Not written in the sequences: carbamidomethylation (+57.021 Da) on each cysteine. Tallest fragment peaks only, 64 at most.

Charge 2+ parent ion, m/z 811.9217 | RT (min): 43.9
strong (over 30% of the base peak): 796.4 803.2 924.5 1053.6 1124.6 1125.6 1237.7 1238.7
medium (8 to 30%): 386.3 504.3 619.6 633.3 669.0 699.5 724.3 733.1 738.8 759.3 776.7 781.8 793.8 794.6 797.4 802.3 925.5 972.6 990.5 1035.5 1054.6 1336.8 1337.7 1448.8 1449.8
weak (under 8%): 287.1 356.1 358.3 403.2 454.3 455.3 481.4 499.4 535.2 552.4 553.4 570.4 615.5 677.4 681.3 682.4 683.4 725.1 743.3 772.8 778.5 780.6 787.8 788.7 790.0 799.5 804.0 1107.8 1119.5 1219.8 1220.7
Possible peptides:
1) ASQVLAEKYETIDR (prob. 99%)
Modifications: none
Elemental formula: C70H115N19O25
Theoretical neutral mass: 1621.8312 Da
Precursor mass error: -1.4 ppm
Bond coverage: 12 of 13
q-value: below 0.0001
Annotated peaks: 287.1 b3, 358.3 a4, 386.3 b4, 403.2 y3, 481.4 b5-H2O, 499.4 b5, 504.3 y4, 552.4 b6-H2O, 553.4 b6-NH3, 570.4 b6, 615.5 y5-H2O, 619.6 y10++, 633.3 y5, 669.0 y11++, 682.4 b7-NH3, 699.5 b7, 733.1 y12++, 776.7 y13++, 778.5 y6-H2O, 796.4 y6, 797.4 y6 13C, 799.5 a8, 803.2 parent-H2O++, 924.5 y7, 925.5 y7 13C, 972.6 b9-H2O, 990.5 b9, 1035.5 y8-H2O, 1053.6 y8, 1054.6 y8 13C, 1119.5 b10, 1124.6 y9, 1125.6 y9 13C, 1219.8 y10-H2O, 1237.7 y10, 1238.7 y10 13C, 1336.8 y11, 1337.7 y11 13C, 1448.8 b13, 1449.8 b13 13C

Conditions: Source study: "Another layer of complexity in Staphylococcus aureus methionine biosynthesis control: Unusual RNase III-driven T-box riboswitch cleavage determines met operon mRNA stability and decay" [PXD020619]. This sample is of Staphylococcus aureus subsp. aureus str. Newman origin. Sample conditions: strain: Newman; material: cells; medium: chemically defined medium without methionine; treatment: methionine addition after methionine deprivation; dose: 10 mM methionine; time: 60 min after methionine addition; method: Orbitrap Elite, label-free. The proteins underwent trypsin digestion. Tandem mass spectra were obtained by CID. Fragment tolerance: 0.5 m/z.